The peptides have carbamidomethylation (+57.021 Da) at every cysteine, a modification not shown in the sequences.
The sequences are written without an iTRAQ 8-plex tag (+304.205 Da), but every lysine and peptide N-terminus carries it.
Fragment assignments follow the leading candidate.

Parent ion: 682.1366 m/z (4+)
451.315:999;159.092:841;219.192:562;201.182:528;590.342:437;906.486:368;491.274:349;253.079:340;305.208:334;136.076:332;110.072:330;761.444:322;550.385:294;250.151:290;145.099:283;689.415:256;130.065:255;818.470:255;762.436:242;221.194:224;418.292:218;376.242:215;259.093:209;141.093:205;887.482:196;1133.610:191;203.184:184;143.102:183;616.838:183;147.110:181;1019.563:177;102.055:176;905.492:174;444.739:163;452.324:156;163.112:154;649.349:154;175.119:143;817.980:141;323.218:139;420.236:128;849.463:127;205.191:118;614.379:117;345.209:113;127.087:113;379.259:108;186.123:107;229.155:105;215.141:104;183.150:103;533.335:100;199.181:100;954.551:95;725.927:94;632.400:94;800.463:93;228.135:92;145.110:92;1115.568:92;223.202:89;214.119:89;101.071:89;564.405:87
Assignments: 451.315: y1, 550.385: y2, 725.927: y7 2+, 761.444: y8 2+, 817.980: y9 2+, 954.551: y11 2+, 376.242: b1, 491.274: b2, 590.342: b3, 689.415: b4, 818.470: b5, 905.492: b6, 887.482: b6-H2O, 102.055: immonium E, 110.072: immonium H, 159.092: immonium W
Sequence: ADVVESWIADKESHVK [firm, 99%]
Modifications: only the fixed ones
Calculated mass: 2724.5215 Da
Precursor error: -1.5 ppm
Bonds covered: 11 of 15
Taxon: Penaeus vannamei
Order not fixed by the main ion series: D10-H14

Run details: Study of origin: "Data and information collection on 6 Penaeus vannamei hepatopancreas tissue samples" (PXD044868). Species of origin: Penaeus vannamei. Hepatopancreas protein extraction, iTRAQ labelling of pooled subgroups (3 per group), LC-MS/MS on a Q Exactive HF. Experimental condition: material: hepatopancreas; treatment: white spot syndrome virus infection; time: 12 h post infection. The proteins were cleaved with trypsin. Spectra from Q Exactive HF.